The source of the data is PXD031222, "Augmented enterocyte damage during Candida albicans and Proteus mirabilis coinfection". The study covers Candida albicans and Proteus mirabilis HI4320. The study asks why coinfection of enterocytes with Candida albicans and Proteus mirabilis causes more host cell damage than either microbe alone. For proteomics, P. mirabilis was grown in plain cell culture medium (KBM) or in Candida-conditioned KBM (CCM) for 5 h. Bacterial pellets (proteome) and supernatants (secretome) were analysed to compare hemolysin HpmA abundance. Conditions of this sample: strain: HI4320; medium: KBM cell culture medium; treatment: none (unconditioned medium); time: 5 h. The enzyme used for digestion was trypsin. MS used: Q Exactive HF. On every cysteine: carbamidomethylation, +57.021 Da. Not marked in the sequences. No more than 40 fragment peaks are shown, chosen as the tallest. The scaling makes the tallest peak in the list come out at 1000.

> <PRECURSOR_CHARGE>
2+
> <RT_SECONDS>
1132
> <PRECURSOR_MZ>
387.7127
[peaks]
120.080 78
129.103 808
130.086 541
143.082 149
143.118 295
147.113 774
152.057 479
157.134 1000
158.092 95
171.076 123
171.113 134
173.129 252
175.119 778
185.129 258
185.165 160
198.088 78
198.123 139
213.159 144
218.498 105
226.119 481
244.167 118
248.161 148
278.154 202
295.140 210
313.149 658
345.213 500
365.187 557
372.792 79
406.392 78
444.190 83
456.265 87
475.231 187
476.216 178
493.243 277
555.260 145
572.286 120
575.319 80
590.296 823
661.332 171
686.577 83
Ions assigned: 147.113 (y1 +K), 278.154 (y2 +M), 365.187 (y3 +S), 493.243 (y4 +Q), 590.296 (y5 +P), 661.332 (y6 +A), 185.129 (b2 +IA), 129.103 (y1-H2O), 130.086 (y1-NH3), 475.231 (y4-H2O), 476.216 (y4-NH3), 572.286 (y5-H2O), 157.134 (a2), 198.123 (PQ-CO internal), 226.119 (PQ internal), 295.140 (PQS-H2O internal), 313.149 (PQS internal), 444.190 (PQSM internal)
Match: IAPQSMK - 99%
PTMs: none | Formula: C33H59N9O10S | Calculated monoisotopic mass: 773.4106 Da | Mass error: +0.4 ppm